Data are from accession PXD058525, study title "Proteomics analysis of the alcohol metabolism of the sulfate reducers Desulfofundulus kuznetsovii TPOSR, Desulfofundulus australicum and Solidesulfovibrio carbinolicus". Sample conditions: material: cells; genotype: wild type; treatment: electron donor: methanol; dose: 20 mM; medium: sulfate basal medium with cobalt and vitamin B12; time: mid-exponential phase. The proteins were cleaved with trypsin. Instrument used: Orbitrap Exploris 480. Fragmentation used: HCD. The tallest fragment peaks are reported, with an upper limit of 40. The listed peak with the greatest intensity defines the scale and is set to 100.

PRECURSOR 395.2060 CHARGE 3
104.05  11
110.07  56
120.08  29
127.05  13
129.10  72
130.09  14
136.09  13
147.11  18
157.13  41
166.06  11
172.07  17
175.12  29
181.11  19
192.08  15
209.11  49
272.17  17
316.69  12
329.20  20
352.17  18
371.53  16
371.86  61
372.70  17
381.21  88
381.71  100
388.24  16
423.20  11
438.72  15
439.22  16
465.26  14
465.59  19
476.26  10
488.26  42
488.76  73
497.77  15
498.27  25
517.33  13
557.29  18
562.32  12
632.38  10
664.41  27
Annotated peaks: y1 (175.12), y3 (329.20), y4 (476.26), y5²⁺ (316.69), y6²⁺ (381.21), y7²⁺ (438.72), y8²⁺ (488.26), y9³⁺ (371.53), b2 (209.11), b4 (423.20), a2 (181.11), internal-HVD (352.17), H immonium (110.07), F immonium (120.08), y7²⁺+i (439.22)
Sequences that fit:
1. AHVDERFPGR - confident
PTMs: none
Chemical formula: C51H78N18O15
Calculated mass: 1182.5894 Da
Precursor mass error: +5.7 ppm
Share of listed intensity explained: 39%
Bonds covered: 8 of 9
Source protein: maltose alpha-D-glucosyltransferase (treS, A0A4P6HHD8)
Residues: 226-235
Order not fixed by the main ion series: P8-G9